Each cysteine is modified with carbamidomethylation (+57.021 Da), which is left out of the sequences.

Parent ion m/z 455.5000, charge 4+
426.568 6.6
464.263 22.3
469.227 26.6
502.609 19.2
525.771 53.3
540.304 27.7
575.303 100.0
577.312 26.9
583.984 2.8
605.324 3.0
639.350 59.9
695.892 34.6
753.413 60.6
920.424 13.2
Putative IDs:
- AEIDLKVIGEEYQRR, 0.99
PTMs: none
Error: +4.0 ppm
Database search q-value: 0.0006
What each peak is: y7 2+ = 469.227, y8 2+ = 525.771, y9 2+ = 575.303, y10 2+ = 639.350, y10 3+ = 426.568, y11 2+ = 695.892, y11 3+ = 464.263, y12 2+ = 753.413, y12 3+ = 502.609, y13 3+ = 540.304, y4-NH3 = 605.324, y7-NH3 = 920.424

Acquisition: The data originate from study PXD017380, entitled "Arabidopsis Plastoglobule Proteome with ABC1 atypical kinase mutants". The sample material stems from Arabidopsis thaliana. Conditions of this sample: strain: Col-0; time: 2.5 weeks growth; medium: soil, 16 hour photoperiod. Protease: trypsin. MS used: Q Exactive.